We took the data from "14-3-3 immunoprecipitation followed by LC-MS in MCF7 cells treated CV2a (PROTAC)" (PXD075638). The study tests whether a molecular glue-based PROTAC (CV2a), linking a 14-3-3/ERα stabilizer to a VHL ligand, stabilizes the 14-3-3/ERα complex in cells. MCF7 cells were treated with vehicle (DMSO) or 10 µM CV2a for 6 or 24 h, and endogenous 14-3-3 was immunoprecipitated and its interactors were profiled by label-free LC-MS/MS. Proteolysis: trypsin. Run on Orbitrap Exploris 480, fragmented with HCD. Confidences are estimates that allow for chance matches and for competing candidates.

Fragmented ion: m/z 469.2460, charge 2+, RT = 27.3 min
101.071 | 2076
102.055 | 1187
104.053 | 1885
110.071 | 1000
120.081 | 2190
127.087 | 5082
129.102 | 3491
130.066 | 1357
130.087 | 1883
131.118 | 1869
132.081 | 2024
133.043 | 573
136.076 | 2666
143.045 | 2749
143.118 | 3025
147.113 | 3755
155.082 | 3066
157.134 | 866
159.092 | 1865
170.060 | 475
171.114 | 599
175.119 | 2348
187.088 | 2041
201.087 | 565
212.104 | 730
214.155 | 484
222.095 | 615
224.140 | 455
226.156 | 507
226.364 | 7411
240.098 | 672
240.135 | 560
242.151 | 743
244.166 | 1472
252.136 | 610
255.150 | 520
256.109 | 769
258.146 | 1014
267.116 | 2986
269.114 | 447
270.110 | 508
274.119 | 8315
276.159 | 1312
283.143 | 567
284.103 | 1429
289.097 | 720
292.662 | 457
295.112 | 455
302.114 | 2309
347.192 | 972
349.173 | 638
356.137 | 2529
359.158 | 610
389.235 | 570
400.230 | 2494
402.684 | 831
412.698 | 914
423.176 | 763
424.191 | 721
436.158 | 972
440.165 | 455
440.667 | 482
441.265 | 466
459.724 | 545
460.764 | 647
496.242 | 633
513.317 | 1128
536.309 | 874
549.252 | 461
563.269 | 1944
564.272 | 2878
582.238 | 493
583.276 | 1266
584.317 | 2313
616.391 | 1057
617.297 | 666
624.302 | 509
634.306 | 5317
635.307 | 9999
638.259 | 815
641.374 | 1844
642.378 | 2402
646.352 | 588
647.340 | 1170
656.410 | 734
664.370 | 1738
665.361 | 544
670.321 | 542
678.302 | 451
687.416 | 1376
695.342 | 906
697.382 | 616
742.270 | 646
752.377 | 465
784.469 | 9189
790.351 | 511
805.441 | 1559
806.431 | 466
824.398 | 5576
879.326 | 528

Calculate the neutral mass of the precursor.
By the relation M = (m/z − 1.00728) × 2, M is 936.477 Da.

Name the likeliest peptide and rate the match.
IC(+57.02)QFIEK
P(correct): 0.99

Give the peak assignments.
[(101.071, "immonium Q"), (102.055, "immonium E"), (120.081, "immonium F"), (129.102, "y1-18"), (130.087, "y1-17"), (133.043, "immonium C(cam)"), (147.113, "y1"), (256.109, "b2-18"), (258.146, "y2-18"), (274.119, "b2"), (276.159, "y2"), (389.235, "y3"), (412.698, "y6^2"), (536.309, "y4"), (549.252, "b4"), (646.352, "y5-18"), (647.340, "y5-17"), (664.370, "y5"), (824.398, "y6")]